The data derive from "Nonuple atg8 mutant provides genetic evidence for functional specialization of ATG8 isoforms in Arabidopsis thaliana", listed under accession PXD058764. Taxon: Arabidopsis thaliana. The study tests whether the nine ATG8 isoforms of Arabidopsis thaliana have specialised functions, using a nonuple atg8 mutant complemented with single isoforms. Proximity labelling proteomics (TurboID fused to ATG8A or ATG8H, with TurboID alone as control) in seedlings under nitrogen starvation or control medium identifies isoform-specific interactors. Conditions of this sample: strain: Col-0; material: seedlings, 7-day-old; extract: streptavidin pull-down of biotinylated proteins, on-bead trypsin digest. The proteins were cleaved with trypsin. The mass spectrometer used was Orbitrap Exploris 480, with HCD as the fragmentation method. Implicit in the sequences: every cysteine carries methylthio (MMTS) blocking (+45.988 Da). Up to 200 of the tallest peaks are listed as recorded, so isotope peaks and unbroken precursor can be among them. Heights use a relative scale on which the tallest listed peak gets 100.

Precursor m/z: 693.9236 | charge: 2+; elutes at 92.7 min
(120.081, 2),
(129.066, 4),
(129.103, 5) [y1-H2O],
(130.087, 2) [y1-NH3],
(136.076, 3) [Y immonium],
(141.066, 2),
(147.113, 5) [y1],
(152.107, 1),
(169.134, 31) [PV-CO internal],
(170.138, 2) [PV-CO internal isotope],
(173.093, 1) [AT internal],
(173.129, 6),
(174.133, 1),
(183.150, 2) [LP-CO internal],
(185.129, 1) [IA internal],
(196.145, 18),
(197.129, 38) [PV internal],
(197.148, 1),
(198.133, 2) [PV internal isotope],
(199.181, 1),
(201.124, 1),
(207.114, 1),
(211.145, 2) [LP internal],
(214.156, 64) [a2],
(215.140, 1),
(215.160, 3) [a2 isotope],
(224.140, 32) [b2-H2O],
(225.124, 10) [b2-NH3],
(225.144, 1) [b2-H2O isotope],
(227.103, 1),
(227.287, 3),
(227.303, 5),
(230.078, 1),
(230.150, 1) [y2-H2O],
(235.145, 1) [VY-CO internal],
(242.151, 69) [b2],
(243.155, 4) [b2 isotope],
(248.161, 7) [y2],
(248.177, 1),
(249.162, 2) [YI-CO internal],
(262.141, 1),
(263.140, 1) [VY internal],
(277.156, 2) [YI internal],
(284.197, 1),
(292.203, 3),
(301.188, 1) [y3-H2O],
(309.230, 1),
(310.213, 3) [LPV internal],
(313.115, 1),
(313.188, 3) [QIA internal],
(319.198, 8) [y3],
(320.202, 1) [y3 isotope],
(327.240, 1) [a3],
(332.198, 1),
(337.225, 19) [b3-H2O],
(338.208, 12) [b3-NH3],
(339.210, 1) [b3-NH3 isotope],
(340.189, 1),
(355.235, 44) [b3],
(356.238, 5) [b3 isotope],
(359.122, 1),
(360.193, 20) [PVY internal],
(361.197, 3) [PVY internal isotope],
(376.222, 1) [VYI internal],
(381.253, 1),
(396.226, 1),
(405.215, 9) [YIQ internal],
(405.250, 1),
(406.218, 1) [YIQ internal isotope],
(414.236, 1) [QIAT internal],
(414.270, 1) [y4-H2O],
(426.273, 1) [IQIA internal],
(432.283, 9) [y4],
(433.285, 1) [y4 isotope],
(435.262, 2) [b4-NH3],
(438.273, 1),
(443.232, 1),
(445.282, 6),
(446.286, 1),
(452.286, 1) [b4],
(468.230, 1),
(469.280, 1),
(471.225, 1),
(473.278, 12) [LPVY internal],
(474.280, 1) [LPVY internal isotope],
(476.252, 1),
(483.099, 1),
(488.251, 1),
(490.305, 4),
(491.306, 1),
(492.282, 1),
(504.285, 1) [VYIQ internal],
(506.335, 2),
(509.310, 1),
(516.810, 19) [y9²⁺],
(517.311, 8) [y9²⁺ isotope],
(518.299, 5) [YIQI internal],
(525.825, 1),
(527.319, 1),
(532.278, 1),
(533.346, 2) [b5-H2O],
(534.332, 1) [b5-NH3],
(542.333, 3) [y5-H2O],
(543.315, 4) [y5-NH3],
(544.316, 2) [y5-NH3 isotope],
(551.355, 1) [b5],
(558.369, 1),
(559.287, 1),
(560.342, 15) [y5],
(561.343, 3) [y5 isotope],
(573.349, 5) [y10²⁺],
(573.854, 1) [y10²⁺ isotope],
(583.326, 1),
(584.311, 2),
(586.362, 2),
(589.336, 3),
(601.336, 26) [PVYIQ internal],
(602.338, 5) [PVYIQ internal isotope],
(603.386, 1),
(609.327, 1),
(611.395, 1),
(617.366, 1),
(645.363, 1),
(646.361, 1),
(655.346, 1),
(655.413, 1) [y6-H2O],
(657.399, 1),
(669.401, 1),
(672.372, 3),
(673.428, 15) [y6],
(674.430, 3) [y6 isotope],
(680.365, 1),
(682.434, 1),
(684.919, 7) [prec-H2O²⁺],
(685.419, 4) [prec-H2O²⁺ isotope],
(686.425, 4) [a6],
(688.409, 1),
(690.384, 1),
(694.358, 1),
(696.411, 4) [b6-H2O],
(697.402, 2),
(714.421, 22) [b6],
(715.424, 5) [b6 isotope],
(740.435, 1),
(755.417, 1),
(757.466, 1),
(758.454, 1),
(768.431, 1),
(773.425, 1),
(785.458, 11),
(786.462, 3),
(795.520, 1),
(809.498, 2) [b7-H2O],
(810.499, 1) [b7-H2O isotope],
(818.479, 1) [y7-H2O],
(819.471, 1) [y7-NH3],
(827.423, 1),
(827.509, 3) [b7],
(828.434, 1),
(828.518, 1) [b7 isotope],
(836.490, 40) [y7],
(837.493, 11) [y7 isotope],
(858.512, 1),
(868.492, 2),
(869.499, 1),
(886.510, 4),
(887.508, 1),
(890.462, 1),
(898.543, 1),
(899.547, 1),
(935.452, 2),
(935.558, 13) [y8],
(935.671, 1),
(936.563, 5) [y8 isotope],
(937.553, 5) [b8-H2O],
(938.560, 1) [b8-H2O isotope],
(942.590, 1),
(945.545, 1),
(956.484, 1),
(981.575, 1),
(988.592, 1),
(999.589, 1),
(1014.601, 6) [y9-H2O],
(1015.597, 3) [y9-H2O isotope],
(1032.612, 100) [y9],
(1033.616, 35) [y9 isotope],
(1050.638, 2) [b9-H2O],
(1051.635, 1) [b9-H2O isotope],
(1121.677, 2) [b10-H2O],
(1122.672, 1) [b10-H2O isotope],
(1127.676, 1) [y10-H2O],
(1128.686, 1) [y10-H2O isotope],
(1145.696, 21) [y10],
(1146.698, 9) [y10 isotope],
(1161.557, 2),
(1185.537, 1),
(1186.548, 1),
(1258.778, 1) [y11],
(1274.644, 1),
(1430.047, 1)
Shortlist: {"QLLPVYIQIATK": "99%"}
Theoretical neutral mass: 1385.8282 Da | Precursor error: +3.2 ppm | Backbone bonds with an ion: 11 of 11 | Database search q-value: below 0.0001 | Neutral mass: 1385.833 Da | Stretches of unproven order: none